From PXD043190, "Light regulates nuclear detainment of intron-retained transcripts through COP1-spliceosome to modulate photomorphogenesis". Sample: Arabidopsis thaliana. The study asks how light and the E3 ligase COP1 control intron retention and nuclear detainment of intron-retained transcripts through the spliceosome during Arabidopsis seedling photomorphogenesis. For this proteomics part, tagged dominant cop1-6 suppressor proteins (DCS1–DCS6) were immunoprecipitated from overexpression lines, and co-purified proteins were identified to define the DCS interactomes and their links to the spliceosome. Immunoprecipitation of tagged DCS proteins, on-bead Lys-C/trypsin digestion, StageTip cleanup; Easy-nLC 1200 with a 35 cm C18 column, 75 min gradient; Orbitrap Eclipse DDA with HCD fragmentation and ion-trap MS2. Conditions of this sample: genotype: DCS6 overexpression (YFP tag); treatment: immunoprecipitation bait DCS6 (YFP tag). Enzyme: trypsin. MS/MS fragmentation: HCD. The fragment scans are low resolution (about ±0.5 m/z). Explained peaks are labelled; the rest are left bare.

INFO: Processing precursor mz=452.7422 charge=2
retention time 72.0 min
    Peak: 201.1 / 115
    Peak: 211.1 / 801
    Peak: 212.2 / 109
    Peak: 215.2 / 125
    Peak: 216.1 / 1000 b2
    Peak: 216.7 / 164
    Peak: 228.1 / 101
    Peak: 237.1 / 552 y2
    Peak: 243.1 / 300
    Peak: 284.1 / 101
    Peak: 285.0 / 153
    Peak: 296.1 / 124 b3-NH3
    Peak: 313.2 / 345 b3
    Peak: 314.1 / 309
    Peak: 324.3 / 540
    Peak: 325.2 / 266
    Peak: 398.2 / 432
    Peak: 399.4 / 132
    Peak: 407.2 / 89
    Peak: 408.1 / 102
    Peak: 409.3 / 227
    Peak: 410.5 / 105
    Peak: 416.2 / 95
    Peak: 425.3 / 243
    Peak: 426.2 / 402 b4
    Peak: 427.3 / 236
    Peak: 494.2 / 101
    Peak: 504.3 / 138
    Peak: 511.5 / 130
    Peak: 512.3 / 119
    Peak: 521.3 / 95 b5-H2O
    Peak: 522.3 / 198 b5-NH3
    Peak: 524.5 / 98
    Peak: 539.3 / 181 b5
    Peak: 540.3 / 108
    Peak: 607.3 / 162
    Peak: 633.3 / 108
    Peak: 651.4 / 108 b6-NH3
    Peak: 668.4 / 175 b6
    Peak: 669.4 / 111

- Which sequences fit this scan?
  1) TNPILEAF, probability 0.95

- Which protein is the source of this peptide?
  Myosin-1 (VIII-1, Q9LHE9), residues 289 to 296 (not unique: other genes encoding it, 11).

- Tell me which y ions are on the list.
  y2.

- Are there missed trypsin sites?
  No, none.